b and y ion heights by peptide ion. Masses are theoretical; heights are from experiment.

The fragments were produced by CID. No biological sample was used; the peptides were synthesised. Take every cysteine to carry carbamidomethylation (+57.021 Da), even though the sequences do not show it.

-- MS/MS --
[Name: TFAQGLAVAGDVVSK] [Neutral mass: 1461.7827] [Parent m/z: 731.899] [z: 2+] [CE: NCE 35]
| m/z | int | annotation |
| :-: | :-: | :-: |
| 234.1448 | 7 | y2 |
| 249.1234 | 11 | b2 |
| 320.1605 | 7 | b3 |
| 333.2133 | 11 | y3 |
| 432.2816 | 22 | y4 |
| 448.2191 | 7 | b4 |
| 505.2405 | 7 | b5 |
| 547.3086 | 11 | y5 |
| 572.3220 | 11 | y12^2 |
| 604.3301 | 93 | y6 |
| 607.8406 | 30 | y13^2 |
| 618.3246 | 26 | b6 |
| 675.3672 | 100 | y7 |
| 689.3617 | 30 | b7 |
| 774.4356 | 78 | y8 |
| 788.4301 | 30 | b8 |
| 845.4727 | 96 | y9 |
| 859.4672 | 37 | b9 |
| 916.4887 | 7 | b10 |
| 958.5568 | 19 | y10 |
| 1015.5782 | 52 | y11 |
| 1031.5156 | 4 | b11 |
| 1130.5841 | 11 | b12 |
| 1143.6368 | 11 | y12 |
| 1214.6740 | 11 | y13 |
| 1229.6525 | 15 | b13 |
| 1316.6844 | 15 | b14 |

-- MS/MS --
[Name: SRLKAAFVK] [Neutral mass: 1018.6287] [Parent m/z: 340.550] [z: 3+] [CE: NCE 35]
| m/z | int | annotation |
| :-: | :-: | :-: |
| 147.1128 | 47 | y1 |
| 197.1284 | 12 | y3^2 |
| 232.6470 | 6 | y4^2 |
| 243.1634 | 16 | b4^2 |
| 244.1404 | 49 | b2 |
| 246.1812 | 18 | y2 |
| 268.1656 | 33 | y5^2 |
| 278.6819 | 82 | b5^2 |
| 314.2005 | 29 | b6^2 |
| 332.2130 | 27 | y6^2 |
| 357.2245 | 43 | b3 |
| 387.7347 | 41 | b7^2 |
| 388.7551 | 12 | y7^2 |
| 393.2496 | 92 | y3 |
| 437.2689 | 65 | b8^2 |
| 464.2867 | 80 | y4 |
| 466.8056 | 4 | y8^2 |
| 485.3195 | 100 | b4 |
| 535.3239 | 69 | y5 |
| 556.3566 | 14 | b5 |
| 627.3937 | 12 | b6 |

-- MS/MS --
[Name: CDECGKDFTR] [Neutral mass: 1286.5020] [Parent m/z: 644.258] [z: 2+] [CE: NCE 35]
| m/z | int | annotation |
| :-: | :-: | :-: |
| 276.1666 | 36 | y2 |
| 405.1075 | 48 | b3 |
| 423.2350 | 100 | y3 |
| 433.1444 | 4 | b7^2 |
| 442.2082 | 28 | y7^2 |
| 506.7295 | 92 | y8^2 |
| 538.2620 | 72 | y4 |
| 557.2025 | 8 | b9^2 |
| 564.2429 | 24 | y9^2 |
| 565.1381 | 28 | b4 |
| 622.1595 | 36 | b5 |
| 666.3569 | 12 | y5 |
| 723.3784 | 64 | y6 |
| 750.2545 | 8 | b6 |
| 865.2815 | 56 | b7 |
| 883.4091 | 56 | y7 |
| 1012.3499 | 40 | b8 |
| 1113.3976 | 16 | b9 |

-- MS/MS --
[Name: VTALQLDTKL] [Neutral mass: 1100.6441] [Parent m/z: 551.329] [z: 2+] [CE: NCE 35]
| m/z | int | annotation |
| :-: | :-: | :-: |
| 201.1234 | 13 | b2 |
| 260.1969 | 9 | y2 |
| 272.1605 | 5 | b3 |
| 359.2107 | 2 | y6^2 |
| 361.2445 | 22 | y3 |
| 385.2445 | 21 | b4 |
| 415.7527 | 4 | y7^2 |
| 451.2713 | 8 | y8^2 |
| 476.2715 | 55 | y4 |
| 485.7820 | 100 | b9^2 |
| 501.7951 | 8 | y9^2 |
| 513.3031 | 45 | b5 |
| 589.3555 | 24 | y5 |
| 626.3872 | 61 | b6 |
| 717.4141 | 33 | y6 |
| 741.4141 | 35 | b7 |
| 830.4982 | 21 | y7 |
| 842.4618 | 43 | b8 |
| 901.5353 | 70 | y8 |
| 970.5568 | 48 | b9 |
| 1002.5830 | 6 | y9 |

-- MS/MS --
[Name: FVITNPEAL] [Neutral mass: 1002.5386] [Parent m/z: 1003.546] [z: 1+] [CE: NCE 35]
| m/z | int | annotation |
| :-: | :-: | :-: |
| 360.2282 | 4 | b3 |
| 429.2344 | 40 | y4 |
| 461.2758 | 1 | b4 |
| 543.2773 | 13 | y5 |
| 575.3188 | 35 | b5 |
| 644.3250 | 19 | y6 |
| 672.3715 | 5 | b6 |
| 757.4091 | 16 | y7 |
| 801.4141 | 15 | b7 |
| 856.4775 | 6 | y8 |
| 872.4512 | 100 | b8 |

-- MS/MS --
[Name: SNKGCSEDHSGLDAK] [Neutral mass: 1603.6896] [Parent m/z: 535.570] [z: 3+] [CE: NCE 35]
| m/z | int | annotation |
| :-: | :-: | :-: |
| 218.1499 | 24 | y2 |
| 330.1772 | 1 | b3 |
| 364.1903 | 2 | y7^2 |
| 421.7038 | 4 | y8^2 |
| 439.6691 | 1 | b8^2 |
| 486.2251 | 1 | y9^2 |
| 503.2824 | 6 | y5 |
| 508.1985 | 4 | b9^2 |
| 529.7411 | 8 | y10^2 |
| 551.7145 | 2 | b10^2 |
| 590.3144 | 3 | y6 |
| 609.7564 | 2 | y11^2 |
| 634.2614 | 1 | b6 |
| 638.2672 | 11 | y12^2 |
| 694.2808 | 100 | b13^2 |
| 702.3146 | 9 | y13^2 |
| 729.7993 | 5 | b14^2 |
| 763.3040 | 2 | b7 |
| 878.3309 | 2 | b8 |
| 1058.4749 | 2 | y10 |